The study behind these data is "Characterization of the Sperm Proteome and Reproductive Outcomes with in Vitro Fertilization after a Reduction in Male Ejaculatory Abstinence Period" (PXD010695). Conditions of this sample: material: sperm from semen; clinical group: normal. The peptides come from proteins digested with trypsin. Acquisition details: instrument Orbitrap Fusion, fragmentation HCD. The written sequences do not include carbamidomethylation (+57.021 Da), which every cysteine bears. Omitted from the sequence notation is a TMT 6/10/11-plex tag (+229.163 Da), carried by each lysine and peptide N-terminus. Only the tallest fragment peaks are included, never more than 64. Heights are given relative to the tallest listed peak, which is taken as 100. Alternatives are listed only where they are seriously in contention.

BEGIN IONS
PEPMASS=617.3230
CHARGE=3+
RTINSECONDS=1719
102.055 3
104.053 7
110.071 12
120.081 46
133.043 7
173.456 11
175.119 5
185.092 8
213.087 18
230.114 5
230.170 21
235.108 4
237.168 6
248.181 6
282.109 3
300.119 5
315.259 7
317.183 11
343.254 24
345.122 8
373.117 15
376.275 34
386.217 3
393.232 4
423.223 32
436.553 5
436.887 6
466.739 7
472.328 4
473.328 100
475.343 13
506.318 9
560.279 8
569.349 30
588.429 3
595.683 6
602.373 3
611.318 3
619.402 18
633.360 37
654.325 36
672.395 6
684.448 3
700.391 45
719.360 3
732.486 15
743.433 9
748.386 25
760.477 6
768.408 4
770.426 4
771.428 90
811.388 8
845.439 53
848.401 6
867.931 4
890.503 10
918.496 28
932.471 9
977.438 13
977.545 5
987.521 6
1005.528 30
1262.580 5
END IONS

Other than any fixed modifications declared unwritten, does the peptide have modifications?
No modification to report.

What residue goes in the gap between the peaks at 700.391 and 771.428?
For a gap of 71.037, the match is alanine (A), with residue mass 71.037.

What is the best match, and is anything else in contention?
LPEMAFSPDCPK, firm

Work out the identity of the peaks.
102.06 → Imm-E
104.05 → Imm-M
120.08 → Imm-F
133.04 → Imm-C(cam)
185.09 → internal-SP
213.09 → internal-PD
230.17 → intact tag
235.11 → internal-FS
237.17 → y2++
282.11 → internal-SPD-H2O
300.12 → internal-SPD
315.26 → a1
317.18 → y3++
343.25 → b1
373.12 → internal-PDC
376.28 → y1
423.22 → y5++
466.74 → y6++
473.33 → y2
569.35 → b3
611.32 → precursor-H2O+++
633.36 → y3
672.40 → a4
700.39 → b4
743.43 → a5
748.39 → y4
771.43 → b5
845.44 → y5
890.50 → a6
918.50 → b6
932.47 → y6
987.52 → b7-H2O
1005.53 → b7

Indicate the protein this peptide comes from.
Ubiquitin-like modifier-activating enzyme ATG7 (ATG7, O95352), residues 289 to 300.